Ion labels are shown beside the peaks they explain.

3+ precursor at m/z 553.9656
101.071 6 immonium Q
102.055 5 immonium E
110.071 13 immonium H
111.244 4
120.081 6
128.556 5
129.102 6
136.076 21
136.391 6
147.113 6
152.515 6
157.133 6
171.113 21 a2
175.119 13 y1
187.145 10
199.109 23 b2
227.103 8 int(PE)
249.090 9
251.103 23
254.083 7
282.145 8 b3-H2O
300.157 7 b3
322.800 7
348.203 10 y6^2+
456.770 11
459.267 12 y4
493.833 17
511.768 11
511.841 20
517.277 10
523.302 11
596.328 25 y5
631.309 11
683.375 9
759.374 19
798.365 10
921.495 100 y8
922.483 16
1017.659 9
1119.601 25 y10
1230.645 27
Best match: TPTLQPTPEVHNGLR
Match probability: 0.99
Mods: none | Elemental formula: C72H118N22O23 | Intensity explained: 48% | Bonds covered: 8 of 14

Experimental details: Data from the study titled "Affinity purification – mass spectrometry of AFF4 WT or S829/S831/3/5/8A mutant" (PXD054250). This sample is of Homo sapiens origin. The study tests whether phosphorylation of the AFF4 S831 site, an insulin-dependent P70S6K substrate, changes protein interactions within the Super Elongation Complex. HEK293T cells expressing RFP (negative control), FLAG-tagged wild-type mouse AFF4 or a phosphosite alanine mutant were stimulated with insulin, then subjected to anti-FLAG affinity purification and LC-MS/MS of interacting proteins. Sample conditions: strain: HEK293T; material: cells; treatment: insulin; dose: 100 nM; time: 30 min; extract: anti-FLAG immunoprecipitation. The digesting enzyme was trypsin. Recorded on Orbitrap Fusion Lumos. These are deconvoluted peaks, so an ion of higher charge, the precursor included, can appear at its 1+ m/z.